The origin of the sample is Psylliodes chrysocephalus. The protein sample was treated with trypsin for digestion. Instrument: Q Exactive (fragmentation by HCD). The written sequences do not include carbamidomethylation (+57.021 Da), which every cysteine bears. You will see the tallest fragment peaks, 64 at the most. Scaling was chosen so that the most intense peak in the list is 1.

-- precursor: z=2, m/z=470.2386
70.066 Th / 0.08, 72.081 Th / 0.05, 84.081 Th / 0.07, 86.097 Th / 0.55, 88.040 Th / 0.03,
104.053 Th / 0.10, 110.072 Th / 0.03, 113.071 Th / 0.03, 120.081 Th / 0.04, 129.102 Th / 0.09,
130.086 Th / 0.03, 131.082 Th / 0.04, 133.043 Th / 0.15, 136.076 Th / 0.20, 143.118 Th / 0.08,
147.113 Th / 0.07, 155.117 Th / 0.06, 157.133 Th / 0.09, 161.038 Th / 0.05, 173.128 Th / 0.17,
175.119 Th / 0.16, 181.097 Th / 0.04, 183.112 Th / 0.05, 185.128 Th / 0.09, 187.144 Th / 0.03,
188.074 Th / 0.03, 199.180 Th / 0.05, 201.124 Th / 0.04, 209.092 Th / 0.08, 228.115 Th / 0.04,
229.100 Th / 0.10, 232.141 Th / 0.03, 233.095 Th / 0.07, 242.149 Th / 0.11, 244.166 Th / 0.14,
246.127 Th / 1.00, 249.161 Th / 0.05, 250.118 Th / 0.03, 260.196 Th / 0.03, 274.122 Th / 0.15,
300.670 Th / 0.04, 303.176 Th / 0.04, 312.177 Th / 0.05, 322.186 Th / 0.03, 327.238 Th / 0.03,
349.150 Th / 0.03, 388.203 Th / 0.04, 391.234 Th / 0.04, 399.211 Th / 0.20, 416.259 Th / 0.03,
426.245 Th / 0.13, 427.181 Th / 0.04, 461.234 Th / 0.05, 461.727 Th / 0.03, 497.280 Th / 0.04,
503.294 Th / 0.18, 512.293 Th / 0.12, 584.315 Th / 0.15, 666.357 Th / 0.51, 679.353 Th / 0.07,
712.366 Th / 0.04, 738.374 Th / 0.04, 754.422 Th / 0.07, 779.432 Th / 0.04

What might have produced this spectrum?
CIYSLQR (secure, 99%)

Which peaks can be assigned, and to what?
- 175.119: y1
- 303.176: y2
- 416.259: y3
- 503.294: y4
- 666.357: y5
- 274.122: b2
- 133.043: a1
- 246.127: a2
- 461.234: precursor-H2O^2
- 461.727: precursor-NH3^2
- 173.128: int. SL-CO
- 183.112: int. SL-H2O
- 201.124: int. SL
- 242.149: int. LQ
- 86.097: immonium L/I
- 136.076: immonium Y

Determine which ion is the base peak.
At m/z 246.127 the ion is a2, which denotes the first 2 residues (CI), charge 1+, minus CO.

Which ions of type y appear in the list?
y1, y2, y3, y4 and y5.